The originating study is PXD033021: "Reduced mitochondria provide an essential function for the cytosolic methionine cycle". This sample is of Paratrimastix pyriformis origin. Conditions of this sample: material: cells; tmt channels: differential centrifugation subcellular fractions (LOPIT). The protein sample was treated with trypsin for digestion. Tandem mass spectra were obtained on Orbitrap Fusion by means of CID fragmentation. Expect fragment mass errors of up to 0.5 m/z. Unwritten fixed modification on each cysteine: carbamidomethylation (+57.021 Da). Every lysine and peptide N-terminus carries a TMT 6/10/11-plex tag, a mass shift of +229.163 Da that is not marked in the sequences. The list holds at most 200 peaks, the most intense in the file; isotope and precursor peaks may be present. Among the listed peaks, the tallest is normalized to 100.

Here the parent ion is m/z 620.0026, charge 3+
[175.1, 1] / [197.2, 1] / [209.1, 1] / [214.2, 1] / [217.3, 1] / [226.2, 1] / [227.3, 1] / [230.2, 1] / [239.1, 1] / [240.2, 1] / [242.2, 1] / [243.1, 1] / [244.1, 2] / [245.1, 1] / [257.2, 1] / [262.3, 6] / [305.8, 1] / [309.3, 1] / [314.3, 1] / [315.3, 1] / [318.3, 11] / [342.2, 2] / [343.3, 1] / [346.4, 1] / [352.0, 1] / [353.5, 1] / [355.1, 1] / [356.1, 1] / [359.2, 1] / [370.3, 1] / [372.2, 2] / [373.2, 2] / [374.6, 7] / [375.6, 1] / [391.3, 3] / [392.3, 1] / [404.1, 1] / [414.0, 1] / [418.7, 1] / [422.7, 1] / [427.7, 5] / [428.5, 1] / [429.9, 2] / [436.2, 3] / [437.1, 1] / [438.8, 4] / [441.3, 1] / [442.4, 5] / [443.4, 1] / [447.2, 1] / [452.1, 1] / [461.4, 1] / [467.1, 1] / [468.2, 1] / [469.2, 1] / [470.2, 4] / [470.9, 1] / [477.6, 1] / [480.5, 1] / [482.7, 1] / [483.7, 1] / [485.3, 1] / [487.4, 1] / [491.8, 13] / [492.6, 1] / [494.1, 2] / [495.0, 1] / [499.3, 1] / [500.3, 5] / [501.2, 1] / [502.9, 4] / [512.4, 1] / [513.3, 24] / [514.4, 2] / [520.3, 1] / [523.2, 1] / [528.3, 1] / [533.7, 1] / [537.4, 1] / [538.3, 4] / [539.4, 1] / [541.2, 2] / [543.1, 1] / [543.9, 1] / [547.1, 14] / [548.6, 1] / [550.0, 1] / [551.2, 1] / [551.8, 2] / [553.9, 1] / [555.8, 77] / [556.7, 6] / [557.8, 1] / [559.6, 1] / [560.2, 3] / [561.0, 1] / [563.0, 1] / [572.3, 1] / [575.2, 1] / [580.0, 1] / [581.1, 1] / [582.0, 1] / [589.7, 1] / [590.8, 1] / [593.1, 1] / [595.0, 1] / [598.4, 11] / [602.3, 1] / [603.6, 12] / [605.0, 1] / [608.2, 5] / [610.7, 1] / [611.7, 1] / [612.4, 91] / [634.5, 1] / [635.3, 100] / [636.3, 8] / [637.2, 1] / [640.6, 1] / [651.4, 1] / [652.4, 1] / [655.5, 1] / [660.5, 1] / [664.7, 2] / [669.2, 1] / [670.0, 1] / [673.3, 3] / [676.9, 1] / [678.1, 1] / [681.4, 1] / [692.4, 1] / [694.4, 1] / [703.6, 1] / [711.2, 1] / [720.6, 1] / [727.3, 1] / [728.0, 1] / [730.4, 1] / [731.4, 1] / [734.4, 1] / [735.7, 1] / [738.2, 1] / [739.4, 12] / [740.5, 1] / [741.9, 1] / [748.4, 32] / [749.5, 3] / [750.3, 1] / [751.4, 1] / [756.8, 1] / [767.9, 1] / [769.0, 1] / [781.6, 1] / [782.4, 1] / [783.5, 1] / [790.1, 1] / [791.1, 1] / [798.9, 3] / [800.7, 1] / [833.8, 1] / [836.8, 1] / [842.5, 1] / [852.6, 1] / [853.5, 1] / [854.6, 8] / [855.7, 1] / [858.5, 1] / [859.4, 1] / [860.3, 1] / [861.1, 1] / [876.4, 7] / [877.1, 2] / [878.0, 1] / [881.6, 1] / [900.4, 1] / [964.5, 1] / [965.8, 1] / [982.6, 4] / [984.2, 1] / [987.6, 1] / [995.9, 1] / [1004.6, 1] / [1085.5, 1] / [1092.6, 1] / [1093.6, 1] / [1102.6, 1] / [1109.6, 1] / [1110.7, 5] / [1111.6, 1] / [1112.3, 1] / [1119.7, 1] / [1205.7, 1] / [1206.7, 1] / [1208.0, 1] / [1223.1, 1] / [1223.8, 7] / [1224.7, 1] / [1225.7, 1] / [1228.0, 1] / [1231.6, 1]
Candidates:
  IVAPEDQQLPFESR: secure, 99%
Molecular formula: C80[13C]4H133N20[15N]O26
Calculated monoisotopic mass: 1856.9835 Da
Intensity explained: 78%
Cleavages seen: 10 of 13
Protein: Oxysterol-binding protein-related protein 8 (PAPYR_5827, A0ABQ8UJ28)
Position in protein: 378-391
Protein's organism: Paratrimastix pyriformis
Precursor neutral mass: 1856.986 Da
Order not shown by the fragments: I1-V2, P4-E5, S13-R14
Ions assigned: 262.3 = y2, 318.3 = y5^2, 391.3 = y3, 392.3 = y3+i, 429.9 = y7-18^2, 438.8 = y7^2, 442.4 = b2, 443.4 = b2+i, 491.8 = b7^2, 502.9 = y8^2, 513.3 = b3, 514.4 = b3+i, 538.3 = y4, 539.4 = y4+i, 547.1 = b8-18^2, 555.8 = b8^2, 560.2 = y9^2, 603.6 = b9-18^2, 612.4 = b9^2, 635.3 = y5, 636.3 = y5+i, 673.3 = y11^2, 739.4 = b5, 740.5 = b5+i, 748.4 = y6, 749.5 = y6+i, 798.9 = b12^2, 854.6 = b6, 855.7 = b6+i, 876.4 = y7, 982.6 = b7, 1110.7 = b8, 1111.6 = b8+i, 1223.8 = b9, 1224.7 = b9+i